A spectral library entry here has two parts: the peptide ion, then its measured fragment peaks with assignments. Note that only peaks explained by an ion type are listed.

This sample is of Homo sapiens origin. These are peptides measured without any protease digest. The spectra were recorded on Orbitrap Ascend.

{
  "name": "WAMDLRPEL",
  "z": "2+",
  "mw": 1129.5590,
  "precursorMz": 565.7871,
  "mass": [132.102, 159.092, 230.129, 258.124, 358.198, 383.204, 514.299, 627.382, 742.412, 873.451, 944.488],
  "RelativeIntensity": [84, 296, 171, 143, 76, 65, 81, 428, 200, 1000, 464],
  "assignment": ["y1", "imm. W", "a2", "b2", "y3", "internal RPE", "y4", "y5", "y6", "y7", "y8"]
}
Probability correct: 99%

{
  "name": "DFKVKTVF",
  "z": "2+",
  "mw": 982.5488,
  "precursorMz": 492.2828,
  "mass": [120.081, 166.087, 235.108, 237.124, 265.155, 352.722, 361.233, 490.266, 494.298, 593.367, 719.412, 721.464, 868.529],
  "RelativeIntensity": [1000, 547, 721, 69, 77, 75, 205, 156, 133, 325, 121, 373, 736],
  "assignment": ["imm. F", "y1", "a2", "b4-NH3²⁺", "y2", "y6-NH3²⁺", "y6²⁺", "b4", "y4", "y5", "b6", "y6", "y7"]
}
Probability correct: 99%

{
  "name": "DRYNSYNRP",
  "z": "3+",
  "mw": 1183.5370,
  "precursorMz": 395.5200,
  "mass": [116.071, 136.076, 254.125, 255.109, 255.145, 271.151, 272.136, 272.172, 318.642, 369.188, 386.215, 407.205, 434.215, 435.198, 521.246, 532.254, 549.241, 618.260],
  "RelativeIntensity": [42, 821, 148, 193, 27, 95, 195, 95, 34, 107, 1000, 53, 58, 109, 98, 24, 259, 173],
  "assignment": ["y1", "imm. Y", "b2-H2O", "b2-NH3", "y2-NH3", "internal NR", "b2", "y2", "b5²⁺", "y3-NH3", "y3", "a3", "internal RYN", "b3", "a4", "y4-NH3", "b4", "b5-H2O"]
}
Probability correct: 99%

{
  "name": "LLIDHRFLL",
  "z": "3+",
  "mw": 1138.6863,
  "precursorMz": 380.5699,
  "mass": [120.081, 199.181, 227.176, 343.211, 548.356, 556.265, 685.416, 782.433, 800.442, 895.509, 913.527, 1026.610],
  "RelativeIntensity": [736, 404, 85, 125, 66, 64, 689, 121, 1000, 109, 306, 302],
  "assignment": ["imm. F", "a2", "b2", "y5²⁺", "y4", "internal DHRF", "y5", "y6-H2O", "y6", "b7", "y7", "y8"]
}
Probability correct: 99%